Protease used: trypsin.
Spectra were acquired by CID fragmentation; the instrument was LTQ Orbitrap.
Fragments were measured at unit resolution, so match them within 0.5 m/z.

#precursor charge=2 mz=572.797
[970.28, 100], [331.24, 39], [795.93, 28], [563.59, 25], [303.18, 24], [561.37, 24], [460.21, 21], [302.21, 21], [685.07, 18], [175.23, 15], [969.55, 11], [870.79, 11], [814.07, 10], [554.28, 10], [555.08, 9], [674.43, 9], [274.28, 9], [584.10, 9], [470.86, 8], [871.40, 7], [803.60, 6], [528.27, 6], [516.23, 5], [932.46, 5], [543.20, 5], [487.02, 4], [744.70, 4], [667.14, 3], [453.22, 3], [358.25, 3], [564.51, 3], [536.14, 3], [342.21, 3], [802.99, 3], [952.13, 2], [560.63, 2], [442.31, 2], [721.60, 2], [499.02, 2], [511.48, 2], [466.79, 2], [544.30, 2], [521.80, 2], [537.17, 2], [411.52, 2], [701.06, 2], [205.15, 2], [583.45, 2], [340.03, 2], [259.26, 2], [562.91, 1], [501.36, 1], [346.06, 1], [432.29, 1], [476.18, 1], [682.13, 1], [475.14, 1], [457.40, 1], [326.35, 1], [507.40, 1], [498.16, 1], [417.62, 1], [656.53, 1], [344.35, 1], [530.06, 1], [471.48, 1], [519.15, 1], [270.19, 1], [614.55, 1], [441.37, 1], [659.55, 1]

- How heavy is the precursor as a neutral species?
  From (m/z − 1.00728) × 2 we get 1143.579 Da.

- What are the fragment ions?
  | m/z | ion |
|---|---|
| 175.23 | y1+ +R |
| 274.28 | y2+ +V |
| 331.24 | y3+ +G |
| 460.21 | y4+ +E |
| 561.37 | y5+ +T |
| 674.43 | y6+ +I |
| 803.60 | y7+ +E |
| 932.46 | y8+ +E |
| 466.79 | y8++ |
| 516.23 | y9++ +V |
| 342.21 | b3+ +(+42.01)-AVE |
| 584.10 | b5+ +EI |
| 871.40 | b8+ +TEG |
| 970.28 | b9+ +V |
| 442.31 | y4-H2O+ |
| 543.20 | y5-H2O+ |
| 453.22 | b4-H2O+ |
| 563.59 | p-H2O++ |

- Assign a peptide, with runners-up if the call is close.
  (+42.01)-AVEEITEGVR
Estimated confidence: 0.99

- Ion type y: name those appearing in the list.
  y1, y2, y3, y4, y5, y6, y7, y8 and y9.

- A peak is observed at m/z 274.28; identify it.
  At m/z 274.28 the ion is y2+, which denotes the last 2 residues (VR), charge 1+.